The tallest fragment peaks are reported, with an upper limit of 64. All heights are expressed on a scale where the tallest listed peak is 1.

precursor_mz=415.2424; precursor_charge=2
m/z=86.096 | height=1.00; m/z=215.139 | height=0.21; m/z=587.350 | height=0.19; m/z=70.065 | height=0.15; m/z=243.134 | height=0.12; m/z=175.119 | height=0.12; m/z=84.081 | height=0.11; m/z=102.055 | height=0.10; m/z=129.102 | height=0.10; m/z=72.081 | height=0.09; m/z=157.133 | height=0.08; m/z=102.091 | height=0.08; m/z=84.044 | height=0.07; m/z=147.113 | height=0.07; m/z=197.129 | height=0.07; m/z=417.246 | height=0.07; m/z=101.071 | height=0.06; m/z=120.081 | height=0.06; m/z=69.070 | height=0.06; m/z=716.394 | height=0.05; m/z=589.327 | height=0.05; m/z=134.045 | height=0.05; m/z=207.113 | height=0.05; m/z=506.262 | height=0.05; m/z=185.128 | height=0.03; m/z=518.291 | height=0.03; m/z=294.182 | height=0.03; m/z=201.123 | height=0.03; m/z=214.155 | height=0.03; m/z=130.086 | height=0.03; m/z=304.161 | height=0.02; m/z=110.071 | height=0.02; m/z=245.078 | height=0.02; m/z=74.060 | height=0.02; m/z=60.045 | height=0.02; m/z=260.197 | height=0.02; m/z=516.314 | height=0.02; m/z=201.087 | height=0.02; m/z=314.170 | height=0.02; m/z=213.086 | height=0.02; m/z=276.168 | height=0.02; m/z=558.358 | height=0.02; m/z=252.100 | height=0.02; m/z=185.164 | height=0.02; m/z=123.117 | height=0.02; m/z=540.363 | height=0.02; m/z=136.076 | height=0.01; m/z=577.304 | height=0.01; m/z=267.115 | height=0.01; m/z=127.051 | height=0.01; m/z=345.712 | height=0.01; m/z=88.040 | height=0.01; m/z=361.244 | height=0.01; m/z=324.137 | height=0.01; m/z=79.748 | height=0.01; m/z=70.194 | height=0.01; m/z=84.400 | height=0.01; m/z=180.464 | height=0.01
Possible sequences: {"IEAVIER": "confident, 99%"}
Formula: C36H64N10O12
Theoretical neutral mass: 828.4705 Da
Intensity explained: 58%
Backbone bonds with an ion: 6 of 6
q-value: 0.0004
Fragment annotation:
m/z=86.096 | height=1.00 | ann=imm(L/I); m/z=215.139 | height=0.21 | ann=a2+; m/z=587.350 | height=0.19 | ann=y5+; m/z=70.065 | height=0.15 | ann=unassigned; m/z=243.134 | height=0.12 | ann=b2+; m/z=175.119 | height=0.12 | ann=y1+; m/z=84.081 | height=0.11 | ann=unassigned; m/z=102.055 | height=0.10 | ann=imm(E); m/z=129.102 | height=0.10 | ann=unassigned; m/z=72.081 | height=0.09 | ann=imm(V); m/z=157.133 | height=0.08 | ann=unassigned; m/z=102.091 | height=0.08 | ann=unassigned; m/z=84.044 | height=0.07 | ann=imm(E-H2O); m/z=147.113 | height=0.07 | ann=unassigned; m/z=197.129 | height=0.07 | ann=unassigned; m/z=417.246 | height=0.07 | ann=y3+; m/z=101.071 | height=0.06 | ann=unassigned; m/z=120.081 | height=0.06 | ann=unassigned; m/z=69.070 | height=0.06 | ann=unassigned; m/z=716.394 | height=0.05 | ann=y6+; m/z=589.327 | height=0.05 | ann=unassigned; m/z=134.045 | height=0.05 | ann=unassigned; m/z=207.113 | height=0.05 | ann=unassigned; m/z=506.262 | height=0.05 | ann=unassigned; m/z=185.128 | height=0.03 | ann=unassigned; m/z=518.291 | height=0.03 | ann=unassigned; m/z=294.182 | height=0.03 | ann=y5++; m/z=201.123 | height=0.03 | ann=unassigned; m/z=214.155 | height=0.03 | ann=unassigned; m/z=130.086 | height=0.03 | ann=unassigned; m/z=304.161 | height=0.02 | ann=y2+; m/z=110.071 | height=0.02 | ann=unassigned; m/z=245.078 | height=0.02 | ann=unassigned; m/z=74.060 | height=0.02 | ann=unassigned; m/z=60.045 | height=0.02 | ann=unassigned; m/z=260.197 | height=0.02 | ann=unassigned; m/z=516.314 | height=0.02 | ann=y4+; m/z=201.087 | height=0.02 | ann=int. EA; m/z=314.170 | height=0.02 | ann=b3+; m/z=213.086 | height=0.02 | ann=unassigned; m/z=276.168 | height=0.02 | ann=unassigned; m/z=558.358 | height=0.02 | ann=unassigned; m/z=252.100 | height=0.02 | ann=unassigned; m/z=185.164 | height=0.02 | ann=unassigned; m/z=123.117 | height=0.02 | ann=unassigned; m/z=540.363 | height=0.02 | ann=unassigned; m/z=136.076 | height=0.01 | ann=unassigned; m/z=577.304 | height=0.01 | ann=unassigned; m/z=267.115 | height=0.01 | ann=unassigned; m/z=127.051 | height=0.01 | ann=unassigned; m/z=345.712 | height=0.01 | ann=unassigned; m/z=88.040 | height=0.01 | ann=unassigned; m/z=361.244 | height=0.01 | ann=unassigned; m/z=324.137 | height=0.01 | ann=unassigned; m/z=79.748 | height=0.01 | ann=unassigned; m/z=70.194 | height=0.01 | ann=unassigned; m/z=84.400 | height=0.01 | ann=unassigned; m/z=180.464 | height=0.01 | ann=unassigned

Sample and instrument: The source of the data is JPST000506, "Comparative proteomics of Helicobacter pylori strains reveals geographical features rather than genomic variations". Sample conditions: organism: Helicobacter pylori. For digestion, trypsin was used.